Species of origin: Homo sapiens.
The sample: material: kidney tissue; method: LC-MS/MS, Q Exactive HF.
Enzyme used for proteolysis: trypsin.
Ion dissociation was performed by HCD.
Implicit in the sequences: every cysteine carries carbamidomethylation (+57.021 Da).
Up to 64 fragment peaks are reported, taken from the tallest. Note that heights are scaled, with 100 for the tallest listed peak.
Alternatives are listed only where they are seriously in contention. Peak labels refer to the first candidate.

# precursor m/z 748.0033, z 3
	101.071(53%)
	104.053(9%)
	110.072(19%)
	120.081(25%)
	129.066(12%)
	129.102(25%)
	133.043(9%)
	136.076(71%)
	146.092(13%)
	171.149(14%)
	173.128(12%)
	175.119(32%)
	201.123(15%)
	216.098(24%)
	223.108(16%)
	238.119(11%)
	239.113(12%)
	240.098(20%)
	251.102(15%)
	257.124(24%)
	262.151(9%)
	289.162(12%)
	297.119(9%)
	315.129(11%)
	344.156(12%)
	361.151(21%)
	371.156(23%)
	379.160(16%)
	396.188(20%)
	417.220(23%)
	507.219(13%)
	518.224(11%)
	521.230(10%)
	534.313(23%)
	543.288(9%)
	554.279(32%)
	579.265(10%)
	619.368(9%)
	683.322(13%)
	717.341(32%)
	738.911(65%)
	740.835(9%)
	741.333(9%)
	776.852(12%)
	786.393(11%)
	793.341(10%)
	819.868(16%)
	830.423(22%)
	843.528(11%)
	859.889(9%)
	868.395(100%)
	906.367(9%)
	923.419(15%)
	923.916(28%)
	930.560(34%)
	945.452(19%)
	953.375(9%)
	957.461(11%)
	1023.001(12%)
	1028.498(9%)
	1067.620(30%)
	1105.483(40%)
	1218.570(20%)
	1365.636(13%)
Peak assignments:
175.119,y1 +R
289.162,y2 +N
417.220,y3 +Q
554.279,y4 +H
717.341,y5 +Y
830.423,y6 +I
945.452,y7 +D
1105.483,y8 +C
1218.570,y9 +L
1365.636,y10 +F
683.322,y10^2+
740.835,y11^2+ +D
819.868,y13^2+ +SA
868.395,y14^2+ +P
251.102,b2 +YS
379.160,b3 +Q
507.219,b4 +Q
859.889,y14-NH3^2+
923.419,y15-H2O^2+
923.916,y15-NH3^2+
361.151,b3-H2O
223.108,a2
216.098,int SQ
257.124,int QQ
344.156,int SQQ
371.156,int PSAD
518.224,int PSADF
101.071,Imm-Q
110.072,Imm-H
120.081,Imm-F
133.043,Imm-C(cam)
136.076,Imm-Y
741.333,y11^2+ isotope
What it could be:
1. YSQQPSADFLCDIYHQNR, 99%
Precursor mass error: -1.3 ppm
Cleavages seen: 15 of 17
Protein: 1,25-dihydroxyvitamin D(3) 24-hydroxylase, mitochondrial (CYP24A1, Q07973)
Species: Homo sapiens
Neutral mass: 2240.988 Da
Stretches of unproven order: Y1-S2, S6-A7